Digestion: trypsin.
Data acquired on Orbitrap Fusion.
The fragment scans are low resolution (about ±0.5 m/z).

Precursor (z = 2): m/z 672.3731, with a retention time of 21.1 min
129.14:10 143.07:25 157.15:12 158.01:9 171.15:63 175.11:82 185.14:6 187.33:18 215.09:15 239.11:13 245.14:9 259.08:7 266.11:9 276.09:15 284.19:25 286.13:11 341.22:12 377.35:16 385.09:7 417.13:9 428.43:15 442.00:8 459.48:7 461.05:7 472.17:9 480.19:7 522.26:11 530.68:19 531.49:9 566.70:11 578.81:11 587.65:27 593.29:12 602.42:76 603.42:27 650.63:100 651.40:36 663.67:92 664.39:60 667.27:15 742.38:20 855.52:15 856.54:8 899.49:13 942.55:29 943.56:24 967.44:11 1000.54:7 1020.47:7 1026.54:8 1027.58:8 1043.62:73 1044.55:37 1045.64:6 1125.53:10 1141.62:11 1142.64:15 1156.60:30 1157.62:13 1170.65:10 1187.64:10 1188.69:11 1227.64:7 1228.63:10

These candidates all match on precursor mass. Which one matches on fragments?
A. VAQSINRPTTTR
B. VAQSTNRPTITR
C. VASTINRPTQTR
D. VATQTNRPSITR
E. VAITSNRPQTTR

Candidate E: VAITSNRPQTTR.

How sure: very strong
Fragment assignments: a2 143.07; y1-H2O 157.15; b2 171.15; y1 175.11; y2-NH3 259.08; b3-H2O 266.11; y2 276.09; b3 284.19; y3 377.35; b4 385.09; b5 472.17; y8++ 480.19; y9++ 530.68; y5 602.42; y5 13C 603.42; parent-H2O++ 663.67; b7 742.38; b9 967.44; a11 1141.62; y10-NH3 1156.60; y10-NH3 13C 1157.62; y11-NH3 1227.64